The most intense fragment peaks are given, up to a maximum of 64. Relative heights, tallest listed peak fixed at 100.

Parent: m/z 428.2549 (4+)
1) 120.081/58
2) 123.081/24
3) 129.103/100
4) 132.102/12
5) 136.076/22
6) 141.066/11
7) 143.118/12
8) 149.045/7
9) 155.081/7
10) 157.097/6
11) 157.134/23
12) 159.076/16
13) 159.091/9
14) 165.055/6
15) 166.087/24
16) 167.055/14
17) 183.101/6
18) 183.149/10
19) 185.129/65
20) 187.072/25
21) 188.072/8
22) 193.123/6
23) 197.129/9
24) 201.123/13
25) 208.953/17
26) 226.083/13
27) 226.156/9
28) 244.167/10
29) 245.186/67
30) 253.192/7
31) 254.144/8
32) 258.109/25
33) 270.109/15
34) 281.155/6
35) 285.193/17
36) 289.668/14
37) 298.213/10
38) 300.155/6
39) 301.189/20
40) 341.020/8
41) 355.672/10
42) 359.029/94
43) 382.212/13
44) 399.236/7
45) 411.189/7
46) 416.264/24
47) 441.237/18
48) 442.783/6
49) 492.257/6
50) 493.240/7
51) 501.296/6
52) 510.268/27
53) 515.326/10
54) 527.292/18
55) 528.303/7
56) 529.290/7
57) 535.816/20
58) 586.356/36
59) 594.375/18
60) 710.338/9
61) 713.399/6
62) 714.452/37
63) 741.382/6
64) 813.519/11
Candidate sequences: {"KGVNQLADAVKATLGPK": "firm"}
Mods: none
Monoisotopic mass: 1708.9836 Da
Error: +4.0 ppm
Explained intensity: 33%
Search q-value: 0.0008
Protein: Chaperonin GroEL (groEL, A0A0K2G9S5)
Residues: 17-33
Protein's organism: Nitrospira moscoviensis
Neutral mass: 1708.990 Da
Termini: one end was not made by the enzyme
Order not shown by the fragments: K1-V3, A7-D8, T13-L14, P16-K17
Labelled peaks: [(129.103, "y1-H2O"), (226.156, "y2-H2O"), (244.167, "y2"), (258.109, "internal ADA"), (285.193, "b3"), (300.155, "internal LAD"), (301.189, "y3"), (382.212, "b4-NH3"), (399.236, "b4"), (442.783, "y9^2"), (510.268, "b5-NH3"), (515.326, "y5"), (527.292, "b5"), (535.816, "y11^2"), (586.356, "y6"), (713.399, "y14^2"), (714.452, "y7"), (813.519, "y8")]

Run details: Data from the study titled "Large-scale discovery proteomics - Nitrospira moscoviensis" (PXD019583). Sample source (organism): Nitrospira moscoviensis. Proteins were subjected to digestion with chymotrypsin. Measured on Q Exactive.